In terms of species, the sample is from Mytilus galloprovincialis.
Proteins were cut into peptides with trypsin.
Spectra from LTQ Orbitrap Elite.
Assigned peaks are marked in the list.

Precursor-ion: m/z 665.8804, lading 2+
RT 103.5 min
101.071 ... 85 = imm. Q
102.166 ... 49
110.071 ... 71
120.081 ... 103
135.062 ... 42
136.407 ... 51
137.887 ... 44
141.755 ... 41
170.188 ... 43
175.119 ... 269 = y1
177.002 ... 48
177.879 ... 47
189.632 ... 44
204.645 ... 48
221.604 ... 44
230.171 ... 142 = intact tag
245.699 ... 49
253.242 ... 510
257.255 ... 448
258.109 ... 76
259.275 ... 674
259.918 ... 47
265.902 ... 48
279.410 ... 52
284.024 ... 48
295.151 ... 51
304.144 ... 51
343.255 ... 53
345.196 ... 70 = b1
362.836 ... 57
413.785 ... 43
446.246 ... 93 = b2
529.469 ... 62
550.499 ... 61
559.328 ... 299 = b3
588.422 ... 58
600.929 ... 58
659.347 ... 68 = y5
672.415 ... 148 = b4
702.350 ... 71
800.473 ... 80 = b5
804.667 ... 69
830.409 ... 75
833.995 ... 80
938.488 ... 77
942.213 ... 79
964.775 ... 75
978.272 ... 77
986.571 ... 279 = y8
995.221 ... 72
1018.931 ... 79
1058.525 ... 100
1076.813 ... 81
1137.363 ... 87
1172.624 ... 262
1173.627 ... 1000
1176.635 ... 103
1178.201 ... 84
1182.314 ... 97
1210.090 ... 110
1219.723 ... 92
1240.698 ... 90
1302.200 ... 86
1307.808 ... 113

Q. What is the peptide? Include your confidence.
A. [TMT6plex]-DTILQENLR
Chance of being right: 98%
Runners-up: n/a

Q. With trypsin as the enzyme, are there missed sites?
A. Zero missed sites.

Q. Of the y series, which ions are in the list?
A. y1, y5 and y8.

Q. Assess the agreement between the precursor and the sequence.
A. We calculate m/z 665.8800, so the error is +0.5 ppm.